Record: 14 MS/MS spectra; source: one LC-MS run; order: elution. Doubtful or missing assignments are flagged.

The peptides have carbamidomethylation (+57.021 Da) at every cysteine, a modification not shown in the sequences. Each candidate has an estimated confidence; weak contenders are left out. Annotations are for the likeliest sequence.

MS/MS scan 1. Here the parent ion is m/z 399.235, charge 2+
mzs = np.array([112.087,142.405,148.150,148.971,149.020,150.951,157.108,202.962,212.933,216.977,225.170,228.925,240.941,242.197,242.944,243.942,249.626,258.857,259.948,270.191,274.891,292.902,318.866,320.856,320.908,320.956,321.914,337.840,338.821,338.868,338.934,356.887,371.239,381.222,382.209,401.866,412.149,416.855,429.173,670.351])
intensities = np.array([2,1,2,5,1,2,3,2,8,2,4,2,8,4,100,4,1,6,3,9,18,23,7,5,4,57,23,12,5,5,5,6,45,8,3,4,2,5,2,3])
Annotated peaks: nothing assigned
First choice: unidentified

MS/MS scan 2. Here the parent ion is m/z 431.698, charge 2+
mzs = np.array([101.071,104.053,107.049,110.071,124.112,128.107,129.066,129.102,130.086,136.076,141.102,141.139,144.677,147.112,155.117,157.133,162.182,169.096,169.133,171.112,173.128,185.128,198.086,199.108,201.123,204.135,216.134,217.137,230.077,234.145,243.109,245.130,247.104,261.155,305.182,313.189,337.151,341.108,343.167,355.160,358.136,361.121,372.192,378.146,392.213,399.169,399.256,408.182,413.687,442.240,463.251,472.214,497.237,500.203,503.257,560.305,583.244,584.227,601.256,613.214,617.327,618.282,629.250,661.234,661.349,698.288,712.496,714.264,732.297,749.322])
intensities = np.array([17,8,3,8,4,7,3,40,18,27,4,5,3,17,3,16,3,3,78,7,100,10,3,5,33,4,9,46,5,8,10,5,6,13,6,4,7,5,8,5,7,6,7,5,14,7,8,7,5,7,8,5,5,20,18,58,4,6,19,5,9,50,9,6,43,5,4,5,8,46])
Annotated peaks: nothing assigned
First choice: not identified

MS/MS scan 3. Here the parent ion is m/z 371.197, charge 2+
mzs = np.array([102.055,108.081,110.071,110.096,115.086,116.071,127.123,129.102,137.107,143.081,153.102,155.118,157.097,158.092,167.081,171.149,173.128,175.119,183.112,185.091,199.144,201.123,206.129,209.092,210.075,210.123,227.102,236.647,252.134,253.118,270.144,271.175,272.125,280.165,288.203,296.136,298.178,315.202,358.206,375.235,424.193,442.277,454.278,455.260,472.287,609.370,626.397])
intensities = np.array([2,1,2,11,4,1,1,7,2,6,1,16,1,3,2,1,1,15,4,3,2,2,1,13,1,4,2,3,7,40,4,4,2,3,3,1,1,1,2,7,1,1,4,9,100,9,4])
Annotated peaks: nothing assigned
First choice: unidentified

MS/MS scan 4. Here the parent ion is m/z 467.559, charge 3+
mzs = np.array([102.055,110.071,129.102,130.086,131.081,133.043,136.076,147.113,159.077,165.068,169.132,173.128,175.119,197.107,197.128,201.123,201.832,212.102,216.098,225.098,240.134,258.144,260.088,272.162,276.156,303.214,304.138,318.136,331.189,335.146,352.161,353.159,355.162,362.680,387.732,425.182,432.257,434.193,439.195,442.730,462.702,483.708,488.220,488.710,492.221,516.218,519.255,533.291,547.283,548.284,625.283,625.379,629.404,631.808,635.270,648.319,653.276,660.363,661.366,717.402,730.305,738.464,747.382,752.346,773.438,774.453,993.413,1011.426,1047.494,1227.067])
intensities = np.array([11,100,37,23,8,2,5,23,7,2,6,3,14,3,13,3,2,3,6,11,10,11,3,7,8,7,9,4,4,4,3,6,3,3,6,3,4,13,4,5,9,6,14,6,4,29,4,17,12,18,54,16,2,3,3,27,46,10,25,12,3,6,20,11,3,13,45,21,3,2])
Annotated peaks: nothing assigned
First choice: none found

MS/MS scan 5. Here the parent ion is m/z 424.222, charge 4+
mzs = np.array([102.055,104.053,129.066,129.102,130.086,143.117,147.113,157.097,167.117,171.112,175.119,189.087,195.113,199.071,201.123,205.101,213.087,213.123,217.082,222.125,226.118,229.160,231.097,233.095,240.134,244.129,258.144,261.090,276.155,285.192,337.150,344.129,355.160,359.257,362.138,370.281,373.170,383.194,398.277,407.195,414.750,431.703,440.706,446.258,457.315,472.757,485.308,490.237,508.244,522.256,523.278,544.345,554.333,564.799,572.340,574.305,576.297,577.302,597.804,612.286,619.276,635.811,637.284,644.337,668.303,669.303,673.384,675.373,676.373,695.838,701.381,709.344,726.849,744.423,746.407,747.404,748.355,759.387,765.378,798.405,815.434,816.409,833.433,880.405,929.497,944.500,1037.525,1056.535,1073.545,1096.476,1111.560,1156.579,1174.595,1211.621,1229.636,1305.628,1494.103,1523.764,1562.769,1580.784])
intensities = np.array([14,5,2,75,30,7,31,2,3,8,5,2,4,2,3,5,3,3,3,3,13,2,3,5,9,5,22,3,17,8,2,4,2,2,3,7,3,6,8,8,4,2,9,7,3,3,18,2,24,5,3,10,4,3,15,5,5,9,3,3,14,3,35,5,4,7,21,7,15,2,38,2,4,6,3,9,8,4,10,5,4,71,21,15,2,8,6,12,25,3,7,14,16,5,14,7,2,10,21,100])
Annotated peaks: [(129.102, "y1-18"), (816.409, "b8"), (637.284, "y5"), (147.113, "y1"), (130.086, "y1-17"), (508.244, "y4"), (619.276, "y5-18"), (102.055, "immonium E"), (765.378, "b14-18^2"), (407.195, "y3"), (944.500, "b9"), (383.194, "b4-18"), (798.405, "b8-18"), (104.053, "immonium M"), (644.337, "b12^2"), (344.129, "internal-TEM-18"), (362.138, "internal-TEM"), (457.315, "internal-KSKI"), (472.757, "b9^2"), (490.237, "y4-18")]
First choice: DALTAEKSKIETEMK (confidence 75%) / DALTAEKSKIETMEK (confidence 15%)

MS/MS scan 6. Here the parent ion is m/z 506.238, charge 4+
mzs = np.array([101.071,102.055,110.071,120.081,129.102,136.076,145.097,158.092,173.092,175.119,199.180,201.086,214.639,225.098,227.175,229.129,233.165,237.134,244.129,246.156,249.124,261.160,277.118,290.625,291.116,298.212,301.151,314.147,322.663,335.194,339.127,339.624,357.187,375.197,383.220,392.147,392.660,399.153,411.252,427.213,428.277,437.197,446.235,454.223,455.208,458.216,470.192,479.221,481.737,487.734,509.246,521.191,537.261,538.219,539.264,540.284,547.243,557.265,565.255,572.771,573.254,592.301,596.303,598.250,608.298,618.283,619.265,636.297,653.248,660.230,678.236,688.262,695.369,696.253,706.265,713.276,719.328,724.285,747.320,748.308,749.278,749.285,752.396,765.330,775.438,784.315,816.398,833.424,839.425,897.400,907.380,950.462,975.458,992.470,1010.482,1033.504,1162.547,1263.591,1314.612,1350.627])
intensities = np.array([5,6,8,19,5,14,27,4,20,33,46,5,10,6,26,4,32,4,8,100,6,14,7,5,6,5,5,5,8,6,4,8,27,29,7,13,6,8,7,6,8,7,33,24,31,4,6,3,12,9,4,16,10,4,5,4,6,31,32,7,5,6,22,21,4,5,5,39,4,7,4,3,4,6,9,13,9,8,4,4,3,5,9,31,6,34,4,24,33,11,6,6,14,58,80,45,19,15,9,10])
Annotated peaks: nothing assigned
First choice: unidentified

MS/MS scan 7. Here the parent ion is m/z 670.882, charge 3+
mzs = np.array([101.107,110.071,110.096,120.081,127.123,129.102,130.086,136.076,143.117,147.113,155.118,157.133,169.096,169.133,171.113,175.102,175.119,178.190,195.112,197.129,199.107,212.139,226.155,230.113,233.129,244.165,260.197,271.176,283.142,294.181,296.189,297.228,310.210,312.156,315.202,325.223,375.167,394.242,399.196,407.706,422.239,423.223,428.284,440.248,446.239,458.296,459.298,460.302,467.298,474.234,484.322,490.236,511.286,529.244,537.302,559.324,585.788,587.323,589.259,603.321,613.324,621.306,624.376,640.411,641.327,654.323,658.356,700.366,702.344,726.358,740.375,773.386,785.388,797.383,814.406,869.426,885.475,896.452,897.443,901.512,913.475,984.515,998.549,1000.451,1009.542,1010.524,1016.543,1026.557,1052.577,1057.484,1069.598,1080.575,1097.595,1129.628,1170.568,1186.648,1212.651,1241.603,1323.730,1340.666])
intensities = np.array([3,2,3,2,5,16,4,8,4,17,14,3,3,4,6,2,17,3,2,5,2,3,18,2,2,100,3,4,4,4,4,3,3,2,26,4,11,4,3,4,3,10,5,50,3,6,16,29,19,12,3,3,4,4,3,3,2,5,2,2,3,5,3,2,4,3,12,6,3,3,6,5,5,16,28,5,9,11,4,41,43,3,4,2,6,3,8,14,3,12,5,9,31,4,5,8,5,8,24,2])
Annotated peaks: nothing assigned
First choice: no peptide assigned

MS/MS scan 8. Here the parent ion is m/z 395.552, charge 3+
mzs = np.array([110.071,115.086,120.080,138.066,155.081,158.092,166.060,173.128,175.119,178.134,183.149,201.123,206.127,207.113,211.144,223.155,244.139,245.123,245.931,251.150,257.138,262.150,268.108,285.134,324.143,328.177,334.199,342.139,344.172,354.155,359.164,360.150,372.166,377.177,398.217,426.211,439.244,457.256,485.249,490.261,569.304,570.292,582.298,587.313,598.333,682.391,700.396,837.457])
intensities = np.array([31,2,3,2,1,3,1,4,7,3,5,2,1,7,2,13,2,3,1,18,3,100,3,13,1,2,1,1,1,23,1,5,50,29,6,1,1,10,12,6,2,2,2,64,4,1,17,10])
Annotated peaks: nothing assigned
First choice: none found

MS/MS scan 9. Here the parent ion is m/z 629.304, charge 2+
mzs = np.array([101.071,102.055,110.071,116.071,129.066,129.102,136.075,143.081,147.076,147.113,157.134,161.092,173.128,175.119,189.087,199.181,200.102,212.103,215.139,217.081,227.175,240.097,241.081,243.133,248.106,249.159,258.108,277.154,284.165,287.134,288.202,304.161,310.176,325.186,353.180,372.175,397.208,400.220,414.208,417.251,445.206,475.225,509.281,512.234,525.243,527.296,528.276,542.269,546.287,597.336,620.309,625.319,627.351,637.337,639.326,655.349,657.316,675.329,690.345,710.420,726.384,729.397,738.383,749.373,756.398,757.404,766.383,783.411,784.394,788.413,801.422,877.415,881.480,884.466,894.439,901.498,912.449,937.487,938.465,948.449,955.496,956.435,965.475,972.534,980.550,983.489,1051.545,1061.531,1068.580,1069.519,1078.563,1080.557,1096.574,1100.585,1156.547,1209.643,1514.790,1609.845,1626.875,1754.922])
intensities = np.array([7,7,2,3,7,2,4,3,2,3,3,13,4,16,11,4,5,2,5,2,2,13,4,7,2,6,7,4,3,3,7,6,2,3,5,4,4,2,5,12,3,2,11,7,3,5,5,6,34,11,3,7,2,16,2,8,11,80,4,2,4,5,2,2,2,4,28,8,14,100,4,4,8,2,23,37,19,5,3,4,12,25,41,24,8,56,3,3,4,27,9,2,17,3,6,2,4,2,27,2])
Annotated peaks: [(956.435, "y8"), (102.055, "immonium E"), (1156.547, "y10"), (215.139, "b2"), (136.075, "immonium Y"), (147.113, "y1"), (129.102, "y1-18"), (310.176, "y2")]
First choice: TLSPEDYAAYK (confidence 65%) / another sequence or form (confidence 35%)

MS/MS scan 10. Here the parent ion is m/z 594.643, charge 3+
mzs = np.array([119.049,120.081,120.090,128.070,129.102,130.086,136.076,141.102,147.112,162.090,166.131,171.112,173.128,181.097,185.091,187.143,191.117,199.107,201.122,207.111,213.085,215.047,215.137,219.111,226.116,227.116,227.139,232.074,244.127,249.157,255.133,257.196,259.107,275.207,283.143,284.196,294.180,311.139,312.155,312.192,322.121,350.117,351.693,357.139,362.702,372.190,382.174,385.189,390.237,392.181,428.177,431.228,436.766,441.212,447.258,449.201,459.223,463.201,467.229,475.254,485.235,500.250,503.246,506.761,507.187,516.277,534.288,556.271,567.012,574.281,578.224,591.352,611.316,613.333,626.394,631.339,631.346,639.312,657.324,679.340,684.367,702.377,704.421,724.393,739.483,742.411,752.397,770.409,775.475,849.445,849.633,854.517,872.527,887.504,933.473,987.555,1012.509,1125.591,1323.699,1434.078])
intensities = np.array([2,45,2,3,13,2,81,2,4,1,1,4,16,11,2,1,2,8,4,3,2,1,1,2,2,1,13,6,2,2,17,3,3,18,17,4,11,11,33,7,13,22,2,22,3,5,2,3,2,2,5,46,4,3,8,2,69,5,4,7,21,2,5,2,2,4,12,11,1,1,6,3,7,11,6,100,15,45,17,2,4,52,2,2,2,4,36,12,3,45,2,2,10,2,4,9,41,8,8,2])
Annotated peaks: nothing assigned
First choice: no confident match

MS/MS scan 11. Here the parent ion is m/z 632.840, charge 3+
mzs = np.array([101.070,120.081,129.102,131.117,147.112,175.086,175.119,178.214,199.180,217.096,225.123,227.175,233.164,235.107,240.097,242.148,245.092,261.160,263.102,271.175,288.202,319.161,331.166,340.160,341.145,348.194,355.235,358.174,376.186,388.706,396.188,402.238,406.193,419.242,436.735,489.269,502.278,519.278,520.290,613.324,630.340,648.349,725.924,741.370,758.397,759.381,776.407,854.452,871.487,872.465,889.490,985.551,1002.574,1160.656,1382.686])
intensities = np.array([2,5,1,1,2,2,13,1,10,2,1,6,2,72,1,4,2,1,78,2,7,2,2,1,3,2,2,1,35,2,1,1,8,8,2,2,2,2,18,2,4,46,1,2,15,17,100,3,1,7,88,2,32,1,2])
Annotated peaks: nothing assigned
First choice: no peptide assigned

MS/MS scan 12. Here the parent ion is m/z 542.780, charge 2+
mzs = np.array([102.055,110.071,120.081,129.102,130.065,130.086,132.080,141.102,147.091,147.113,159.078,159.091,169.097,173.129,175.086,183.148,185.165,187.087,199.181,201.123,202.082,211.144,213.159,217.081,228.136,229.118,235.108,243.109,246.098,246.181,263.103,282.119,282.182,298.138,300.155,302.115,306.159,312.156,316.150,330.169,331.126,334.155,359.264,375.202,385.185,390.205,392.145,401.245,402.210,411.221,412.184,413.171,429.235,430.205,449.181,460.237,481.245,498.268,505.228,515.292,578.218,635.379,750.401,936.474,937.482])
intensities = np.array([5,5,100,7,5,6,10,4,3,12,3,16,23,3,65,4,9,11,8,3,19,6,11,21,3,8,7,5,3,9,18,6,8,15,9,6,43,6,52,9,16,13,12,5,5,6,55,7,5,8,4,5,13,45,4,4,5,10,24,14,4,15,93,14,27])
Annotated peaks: nothing assigned
First choice: unknown

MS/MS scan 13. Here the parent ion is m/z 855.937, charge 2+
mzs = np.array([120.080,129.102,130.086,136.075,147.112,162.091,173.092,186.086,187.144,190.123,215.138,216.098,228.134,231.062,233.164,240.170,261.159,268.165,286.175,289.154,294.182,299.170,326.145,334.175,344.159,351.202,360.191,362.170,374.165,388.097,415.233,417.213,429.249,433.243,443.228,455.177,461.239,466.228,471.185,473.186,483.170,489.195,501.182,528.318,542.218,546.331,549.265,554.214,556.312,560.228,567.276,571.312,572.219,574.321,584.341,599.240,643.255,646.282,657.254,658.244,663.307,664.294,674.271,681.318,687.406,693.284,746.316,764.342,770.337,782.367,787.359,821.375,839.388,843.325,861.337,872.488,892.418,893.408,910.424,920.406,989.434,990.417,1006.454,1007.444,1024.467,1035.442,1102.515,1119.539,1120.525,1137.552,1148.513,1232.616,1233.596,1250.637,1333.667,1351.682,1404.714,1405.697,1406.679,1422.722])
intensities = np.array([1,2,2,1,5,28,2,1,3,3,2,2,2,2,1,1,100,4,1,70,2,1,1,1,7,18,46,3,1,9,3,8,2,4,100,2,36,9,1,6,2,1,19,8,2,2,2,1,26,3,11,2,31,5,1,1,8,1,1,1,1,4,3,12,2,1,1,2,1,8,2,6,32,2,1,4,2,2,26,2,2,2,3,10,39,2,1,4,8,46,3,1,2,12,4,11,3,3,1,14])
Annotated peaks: nothing assigned
First choice: no reliable match

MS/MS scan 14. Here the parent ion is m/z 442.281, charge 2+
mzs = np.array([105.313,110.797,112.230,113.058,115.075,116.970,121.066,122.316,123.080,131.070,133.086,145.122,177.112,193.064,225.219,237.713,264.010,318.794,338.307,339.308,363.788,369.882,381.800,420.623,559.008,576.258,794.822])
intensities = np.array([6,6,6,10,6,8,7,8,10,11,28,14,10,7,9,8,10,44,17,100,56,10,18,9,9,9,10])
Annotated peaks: nothing assigned
First choice: no peptide assigned

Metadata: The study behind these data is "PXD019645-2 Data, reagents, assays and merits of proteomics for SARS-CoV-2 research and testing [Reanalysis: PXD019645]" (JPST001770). Digestion protease: trypsin. Data were collected on Orbitrap Fusion Lumos.